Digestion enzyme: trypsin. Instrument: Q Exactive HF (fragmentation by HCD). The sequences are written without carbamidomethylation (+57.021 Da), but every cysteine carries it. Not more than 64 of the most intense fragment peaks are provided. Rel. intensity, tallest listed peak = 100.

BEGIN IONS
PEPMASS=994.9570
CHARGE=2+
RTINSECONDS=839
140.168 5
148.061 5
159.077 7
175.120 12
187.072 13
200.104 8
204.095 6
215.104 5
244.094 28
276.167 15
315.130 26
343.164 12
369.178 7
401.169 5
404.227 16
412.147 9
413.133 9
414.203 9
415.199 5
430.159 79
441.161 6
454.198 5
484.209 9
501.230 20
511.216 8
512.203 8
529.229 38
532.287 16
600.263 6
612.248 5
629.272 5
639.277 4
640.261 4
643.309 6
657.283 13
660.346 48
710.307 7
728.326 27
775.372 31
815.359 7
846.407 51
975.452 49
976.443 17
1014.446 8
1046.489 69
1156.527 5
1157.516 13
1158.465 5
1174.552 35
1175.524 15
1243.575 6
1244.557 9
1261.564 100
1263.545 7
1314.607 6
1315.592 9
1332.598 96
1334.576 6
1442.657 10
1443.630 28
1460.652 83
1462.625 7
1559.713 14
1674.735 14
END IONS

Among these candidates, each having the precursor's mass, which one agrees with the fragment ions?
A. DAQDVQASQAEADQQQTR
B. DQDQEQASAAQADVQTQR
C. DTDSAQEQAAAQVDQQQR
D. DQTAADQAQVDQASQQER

(A)
b and y ion matches: 23 for A, 4 for B, 2 for C and 3 for D.

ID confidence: secure
Peak labels: 159.08 [a2] | 175.12 [y1] | 187.07 [b2] | 200.10 [int(AQ)] | 215.10 [int(DV)] | 244.09 [int(QD)] | 276.17 [y2] | 315.13 [b3] | 343.16 [int(QDV)] | 404.23 [y3] | 412.15 [b4-H2O] | 413.13 [b4-NH3] | 430.16 [b4] | 501.23 [a5] | 511.22 [b5-H2O] | 512.20 [b5-NH3] | 529.23 [b5] | 532.29 [y4] | 639.28 [b6-H2O] | 640.26 [b6-NH3] | 643.31 [y5-NH3] | 657.28 [b6] | 660.35 [y5] | 710.31 [b7-H2O] | 728.33 [b7] | 775.37 [y6] | 815.36 [b8] | 846.41 [y7] | 975.45 [y8] | 1014.45 [b10] | 1046.49 [y9] | 1156.53 [y10-H2O] | 1157.52 [y10-NH3] | 1174.55 [y10] | 1243.58 [y11-H2O] | 1244.56 [y11-NH3] | 1261.56 [y11] | 1314.61 [y12-H2O] | 1315.59 [y12-NH3] | 1332.60 [y12] | 1442.66 [y13-H2O] | 1443.63 [y13-NH3] | 1460.65 [y13] | 1559.71 [y14] | 1674.74 [y15]